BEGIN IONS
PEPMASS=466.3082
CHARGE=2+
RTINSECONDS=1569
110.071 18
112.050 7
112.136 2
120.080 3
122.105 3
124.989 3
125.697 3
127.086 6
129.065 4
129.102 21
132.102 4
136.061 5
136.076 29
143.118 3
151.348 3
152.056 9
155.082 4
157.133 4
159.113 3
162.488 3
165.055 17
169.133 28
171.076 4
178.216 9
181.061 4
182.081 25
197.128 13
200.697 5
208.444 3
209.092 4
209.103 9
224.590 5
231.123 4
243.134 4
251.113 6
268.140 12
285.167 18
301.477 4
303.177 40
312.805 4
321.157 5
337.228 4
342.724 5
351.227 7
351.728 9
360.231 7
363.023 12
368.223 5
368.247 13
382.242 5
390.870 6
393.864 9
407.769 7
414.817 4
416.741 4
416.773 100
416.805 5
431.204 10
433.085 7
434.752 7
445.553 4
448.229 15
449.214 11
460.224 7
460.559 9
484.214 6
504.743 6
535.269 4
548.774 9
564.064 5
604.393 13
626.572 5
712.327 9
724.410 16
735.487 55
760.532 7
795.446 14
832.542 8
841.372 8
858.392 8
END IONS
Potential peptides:
  VPPKKHLL (prob. 0.90)
Modified residues: none
Precursor mass error: +0.4 ppm
Intensity explained: 32%
Bond coverage: 4 of 7
From protein: Transformation/transcription domain-associated protein (TRRAP, Q9Y4A5)
Organism: Homo sapiens
Order taken from the database: P3-K5, H6-L7
Assignments: 110.07 -> immonium H; 132.10 -> y1; 169.13 -> a2; 197.13 -> b2; 368.25 -> y6++; 382.24 -> y3; 416.77 -> y7++; 604.39 -> internal PKKHL; 735.49 -> y6; 832.54 -> y7

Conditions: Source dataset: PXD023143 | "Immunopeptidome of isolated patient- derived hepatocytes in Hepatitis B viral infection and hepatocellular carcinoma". Organism: Homo sapiens. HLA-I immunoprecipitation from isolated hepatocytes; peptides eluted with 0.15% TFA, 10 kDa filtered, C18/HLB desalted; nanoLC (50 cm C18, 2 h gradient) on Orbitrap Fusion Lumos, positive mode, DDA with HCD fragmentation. Experimental condition: extract: HLA-I bound peptides (immunoprecipitation). The samples were not digested with a protease. Spectra were acquired by HCD fragmentation; the instrument was Orbitrap Fusion Lumos.